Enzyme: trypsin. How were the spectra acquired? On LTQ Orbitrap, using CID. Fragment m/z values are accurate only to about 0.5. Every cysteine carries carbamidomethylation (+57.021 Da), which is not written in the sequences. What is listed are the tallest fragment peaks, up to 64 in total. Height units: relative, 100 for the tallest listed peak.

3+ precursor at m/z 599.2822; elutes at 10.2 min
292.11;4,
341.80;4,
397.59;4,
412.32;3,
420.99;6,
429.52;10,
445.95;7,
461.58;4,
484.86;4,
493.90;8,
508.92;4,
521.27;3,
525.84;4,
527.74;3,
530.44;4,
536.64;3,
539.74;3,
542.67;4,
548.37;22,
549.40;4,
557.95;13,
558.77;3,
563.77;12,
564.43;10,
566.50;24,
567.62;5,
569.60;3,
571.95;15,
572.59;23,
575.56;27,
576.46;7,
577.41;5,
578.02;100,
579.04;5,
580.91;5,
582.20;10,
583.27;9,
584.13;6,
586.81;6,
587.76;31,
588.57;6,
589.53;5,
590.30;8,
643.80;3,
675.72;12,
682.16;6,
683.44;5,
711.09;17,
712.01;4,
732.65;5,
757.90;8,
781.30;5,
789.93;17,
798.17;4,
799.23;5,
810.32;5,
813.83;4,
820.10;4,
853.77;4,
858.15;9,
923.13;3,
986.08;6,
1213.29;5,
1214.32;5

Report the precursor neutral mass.
Using (m/z − 1.00728) × 3, the mass is 1794.825 Da.

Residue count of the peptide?
14 residues.

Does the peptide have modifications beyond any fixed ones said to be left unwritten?
Yes, namely oxidation on M6.

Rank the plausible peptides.
RNYNYM(ox)QQVHNNKA
Estimated confidence: confident, 99%
Close rivals: none found

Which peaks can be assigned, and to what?
789.93 b12^2+
711.09 b5
557.95 b8^2+
675.72 b10^2+
429.52 b6^2+
858.15 b6
493.90 b7^2+
445.95 y4
682.16 y6
810.32 y7
1213.29 b9
732.65 b11^2+
853.77 b13^2+
712.01 b5 13C

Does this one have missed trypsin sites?
2 found, after R1 and K13.

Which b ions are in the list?
b5, b6, b7, b8, b9, b10, b11, b12 and b13.

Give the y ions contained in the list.
y4, y6 and y7.